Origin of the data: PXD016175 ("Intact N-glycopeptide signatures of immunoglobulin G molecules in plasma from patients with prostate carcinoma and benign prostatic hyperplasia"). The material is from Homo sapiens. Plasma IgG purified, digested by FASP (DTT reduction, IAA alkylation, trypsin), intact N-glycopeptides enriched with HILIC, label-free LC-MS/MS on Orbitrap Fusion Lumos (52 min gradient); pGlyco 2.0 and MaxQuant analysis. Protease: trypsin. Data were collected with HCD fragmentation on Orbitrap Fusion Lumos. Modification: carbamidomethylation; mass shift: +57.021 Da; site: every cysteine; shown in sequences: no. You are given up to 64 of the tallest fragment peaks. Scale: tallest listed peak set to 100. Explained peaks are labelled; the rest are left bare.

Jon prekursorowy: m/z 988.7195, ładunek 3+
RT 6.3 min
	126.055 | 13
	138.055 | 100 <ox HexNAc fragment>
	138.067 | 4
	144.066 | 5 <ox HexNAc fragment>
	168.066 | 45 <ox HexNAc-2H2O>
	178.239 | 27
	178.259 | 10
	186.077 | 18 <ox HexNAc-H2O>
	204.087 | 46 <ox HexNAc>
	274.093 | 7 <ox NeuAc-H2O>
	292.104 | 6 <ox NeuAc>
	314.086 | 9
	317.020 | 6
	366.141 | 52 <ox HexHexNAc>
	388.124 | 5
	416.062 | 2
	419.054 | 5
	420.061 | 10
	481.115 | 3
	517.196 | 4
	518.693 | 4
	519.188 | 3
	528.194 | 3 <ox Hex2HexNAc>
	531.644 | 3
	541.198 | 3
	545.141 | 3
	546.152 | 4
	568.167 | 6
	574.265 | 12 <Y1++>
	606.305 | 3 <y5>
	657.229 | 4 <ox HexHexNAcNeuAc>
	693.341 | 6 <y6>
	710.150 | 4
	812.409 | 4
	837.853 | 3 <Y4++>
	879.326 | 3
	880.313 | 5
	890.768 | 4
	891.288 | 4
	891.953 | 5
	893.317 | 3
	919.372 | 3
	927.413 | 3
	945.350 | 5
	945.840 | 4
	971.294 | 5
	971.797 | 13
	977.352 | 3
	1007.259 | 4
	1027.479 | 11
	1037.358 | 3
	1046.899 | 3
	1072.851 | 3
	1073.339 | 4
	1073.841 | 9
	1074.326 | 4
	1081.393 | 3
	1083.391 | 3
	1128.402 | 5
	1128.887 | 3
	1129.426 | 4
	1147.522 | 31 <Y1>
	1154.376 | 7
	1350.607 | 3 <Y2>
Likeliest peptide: HNSTGCLR with an N-glycan of about 2019 Da, composition not settled, taking the precursor as the M+1 isotope peak
Probability correct: 0.90